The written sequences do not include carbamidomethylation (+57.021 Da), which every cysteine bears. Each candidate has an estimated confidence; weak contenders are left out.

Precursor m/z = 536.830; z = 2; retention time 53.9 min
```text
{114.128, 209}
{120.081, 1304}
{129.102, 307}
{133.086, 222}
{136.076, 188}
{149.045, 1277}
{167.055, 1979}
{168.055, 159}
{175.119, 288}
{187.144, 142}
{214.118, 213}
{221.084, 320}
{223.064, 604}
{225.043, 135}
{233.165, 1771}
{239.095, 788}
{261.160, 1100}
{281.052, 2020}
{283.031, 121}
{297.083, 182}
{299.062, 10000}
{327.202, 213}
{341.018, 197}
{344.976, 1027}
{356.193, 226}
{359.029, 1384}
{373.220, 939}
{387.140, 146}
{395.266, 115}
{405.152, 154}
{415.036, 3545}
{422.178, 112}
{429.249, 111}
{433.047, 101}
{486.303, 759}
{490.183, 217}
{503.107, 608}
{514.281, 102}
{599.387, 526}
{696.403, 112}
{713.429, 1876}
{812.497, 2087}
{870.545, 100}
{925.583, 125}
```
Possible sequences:
  FLVNLLPTR (prob. 99%)
Modifications: none
Share of listed intensity explained: 30%
Taxon: Drosophila melanogaster
Neutral mass: 1071.645 Da
Assignments:
```text
{114.128, 209} (?)
{120.081, 1304} (immonium F)
{129.102, 307} (?)
{133.086, 222} (?)
{136.076, 188} (?)
{149.045, 1277} (?)
{167.055, 1979} (?)
{168.055, 159} (?)
{175.119, 288} (y1+)
{187.144, 142} (?)
{214.118, 213} (?)
{221.084, 320} (?)
{223.064, 604} (?)
{225.043, 135} (?)
{233.165, 1771} (a2+)
{239.095, 788} (?)
{261.160, 1100} (b2+)
{281.052, 2020} (?)
{283.031, 121} (?)
{297.083, 182} (?)
{299.062, 10000} (?)
{327.202, 213} (internal LVN)
{341.018, 197} (?)
{344.976, 1027} (?)
{356.193, 226} (y3-NH3+)
{359.029, 1384} (?)
{373.220, 939} (y3+)
{387.140, 146} (?)
{395.266, 115} (?)
{405.152, 154} (?)
{415.036, 3545} (?)
{422.178, 112} (?)
{429.249, 111} (?)
{433.047, 101} (?)
{486.303, 759} (y4+)
{490.183, 217} (?)
{503.107, 608} (?)
{514.281, 102} (?)
{599.387, 526} (y5+)
{696.403, 112} (y6-NH3+)
{713.429, 1876} (y6+)
{812.497, 2087} (y7+)
{870.545, 100} (?)
{925.583, 125} (y8+)
```

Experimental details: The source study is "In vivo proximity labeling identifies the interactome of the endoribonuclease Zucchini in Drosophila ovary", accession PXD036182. The specimen is from Drosophila melanogaster. Sample conditions: material: ovary; extract: streptavidin-enriched biotinylated peptides. Digestion: trypsin. Acquisition: HCD on Orbitrap Eclipse.